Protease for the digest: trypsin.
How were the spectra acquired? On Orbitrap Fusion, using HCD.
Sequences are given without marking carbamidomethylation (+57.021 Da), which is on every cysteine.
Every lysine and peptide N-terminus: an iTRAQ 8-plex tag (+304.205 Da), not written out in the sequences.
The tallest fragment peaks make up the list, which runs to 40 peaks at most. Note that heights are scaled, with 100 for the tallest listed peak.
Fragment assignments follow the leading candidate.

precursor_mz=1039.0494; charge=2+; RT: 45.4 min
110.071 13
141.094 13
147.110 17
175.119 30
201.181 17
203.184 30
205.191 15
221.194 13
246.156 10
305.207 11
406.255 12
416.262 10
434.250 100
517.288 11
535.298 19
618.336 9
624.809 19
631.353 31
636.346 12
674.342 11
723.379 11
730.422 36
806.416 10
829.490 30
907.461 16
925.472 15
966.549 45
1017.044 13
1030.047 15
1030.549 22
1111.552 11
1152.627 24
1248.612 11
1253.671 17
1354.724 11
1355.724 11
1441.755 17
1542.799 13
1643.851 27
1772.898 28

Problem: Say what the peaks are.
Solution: 175.12 y_1, 246.16 y_2, 416.26 y_4, 631.35 y_6, 730.42 y_7, 829.49 y_8, 966.55 y_9, 1152.63 y_10, 1253.67 y_11, 1354.72 y_12, 1441.76 y_13, 1542.80 y_14, 1643.85 y_15, 434.25 b_1, 535.30 b_2, 636.35 b_3, 723.38 b_4, 925.47 b_6, 1111.55 b_7, 1248.61 b_8, 624.81 b_8²⁺, 674.34 b_9²⁺, 517.29 b_2-H2O, 618.34 b_3-H2O, 806.42 b_5-H2O, 907.46 b_6-H2O, 406.26 a_1, 1030.05 precursor-H2O²⁺, 1030.55 precursor-NH3²⁺, 110.07 imm H, 1355.72 y_12 iso1

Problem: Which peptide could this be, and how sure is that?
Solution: ETTSTTWHVVSQAVAR
Certainty: 99%

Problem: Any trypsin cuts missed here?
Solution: No missed sites.

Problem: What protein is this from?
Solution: Titin (A0A480SN35), residues 20303 to 20318; number of other genes with the same peptide: 16.